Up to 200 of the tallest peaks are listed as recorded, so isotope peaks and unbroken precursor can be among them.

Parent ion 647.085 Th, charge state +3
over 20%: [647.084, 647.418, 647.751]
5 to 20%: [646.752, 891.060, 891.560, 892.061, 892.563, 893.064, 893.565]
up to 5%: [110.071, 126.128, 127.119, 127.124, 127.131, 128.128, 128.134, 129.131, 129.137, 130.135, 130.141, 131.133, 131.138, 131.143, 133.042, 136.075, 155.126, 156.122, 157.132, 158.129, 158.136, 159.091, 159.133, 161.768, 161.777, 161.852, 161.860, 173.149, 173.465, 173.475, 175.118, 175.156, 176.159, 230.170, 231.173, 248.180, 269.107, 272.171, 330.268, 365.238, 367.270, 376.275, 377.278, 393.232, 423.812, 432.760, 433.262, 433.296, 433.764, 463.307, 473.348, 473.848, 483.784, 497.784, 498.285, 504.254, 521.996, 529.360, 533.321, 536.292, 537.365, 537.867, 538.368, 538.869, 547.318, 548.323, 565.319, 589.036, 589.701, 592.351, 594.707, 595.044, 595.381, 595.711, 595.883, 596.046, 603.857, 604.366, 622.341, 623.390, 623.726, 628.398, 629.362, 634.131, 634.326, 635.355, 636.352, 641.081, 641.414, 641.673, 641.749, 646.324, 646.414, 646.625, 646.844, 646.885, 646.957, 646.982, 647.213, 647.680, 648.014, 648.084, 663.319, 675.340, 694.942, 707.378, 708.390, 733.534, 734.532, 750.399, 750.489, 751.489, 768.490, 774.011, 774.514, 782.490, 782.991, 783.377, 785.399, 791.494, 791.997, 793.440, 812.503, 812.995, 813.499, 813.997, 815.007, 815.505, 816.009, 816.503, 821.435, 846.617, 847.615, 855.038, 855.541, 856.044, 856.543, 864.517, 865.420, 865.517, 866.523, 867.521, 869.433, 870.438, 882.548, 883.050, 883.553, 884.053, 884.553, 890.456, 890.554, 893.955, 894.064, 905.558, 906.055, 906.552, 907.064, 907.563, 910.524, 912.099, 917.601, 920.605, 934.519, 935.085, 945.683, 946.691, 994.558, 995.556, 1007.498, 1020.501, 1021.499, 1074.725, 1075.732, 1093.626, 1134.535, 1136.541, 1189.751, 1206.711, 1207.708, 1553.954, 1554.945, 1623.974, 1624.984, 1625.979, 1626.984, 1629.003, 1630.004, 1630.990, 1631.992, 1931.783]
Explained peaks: 376.275 (y1 +K(tmt)); 733.534 (y2 +K(tmt)); 367.270 (y2++); 846.617 (y3 +L); 423.812 (y3++); 945.683 (y4 +V); 473.348 (y4++); 1074.725 (y5 +E); 537.867 (y5++); 1189.751 (y6 +D); 595.381 (y6++); 774.011 (y7++ +K(tmt)); 393.232 (b1 +(tmt)-Y); 750.489 (b2 +K(tmt)); 865.517 (b3 +D); 433.262 (b3++); 994.558 (b4 +E); 497.784 (b4++); 1093.626 (b5 +V); 547.318 (b5++); 1206.711 (b6 +L); 603.857 (b6++); 782.490 (b7++ +K(tmt)); 365.238 (a1); 641.081 (parent-H2O+++); 647.084 (parent+++); 136.075 (Y immonium); 230.170 (intact tag); 126.128 (reporter); 127.119 (reporter); 127.124 (reporter); 127.131 (reporter); 128.128 (reporter); 128.134 (reporter); 129.131 (reporter); 129.137 (reporter); 130.135 (reporter); 130.141 (reporter); 131.133 (reporter); 131.138 (reporter); 131.143 (reporter); 231.173 (intact tag isotope); 377.278 (y1 isotope); 433.764 (b3++ isotope); 473.848 (y4++ isotope); 498.285 (b4++ isotope); 538.368 (y5++ isotope); 538.869 (y5++ 2nd isotope); 595.883 (y6++ isotope); 641.414 (parent-H2O+++ isotope); 641.749 (parent-H2O+++ 2nd isotope); 647.418 (parent+++ isotope); 647.751 (parent+++ 2nd isotope); 648.084 (parent+++ 3rd isotope); 734.532 (y2 isotope); 751.489 (b2 isotope); 774.514 (y7++ isotope); 782.991 (b7++ isotope); 847.615 (y3 isotope); 866.523 (b3 isotope); 867.521 (b3 2nd isotope); 946.691 (y4 isotope); 995.556 (b4 isotope); 1075.732 (y5 isotope); 1207.708 (b6 isotope)
Peptide matches:
1. (tmt)-YK(tmt)DEVLK(tmt)K(tmt) - very strong
Elemental formula: C79[13C]16H159N15[15N]4O22; Bonds covered: 7 of 7; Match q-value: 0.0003; Stretches of unproven order: none

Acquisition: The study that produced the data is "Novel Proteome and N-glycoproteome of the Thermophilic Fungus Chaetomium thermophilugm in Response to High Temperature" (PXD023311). Material from Thermochaetoides thermophila was analysed. Recorded for this sample: strain: CGMCC 3.17990; material: mycelium; medium: CCM medium; time: 3 days growth; temperature: 30, 50 and 55 °C mixed in one TMT set; fraction: 13. Cleavage enzyme: trypsin. Recorded with HCD fragmentation (instrument: Q Exactive Plus).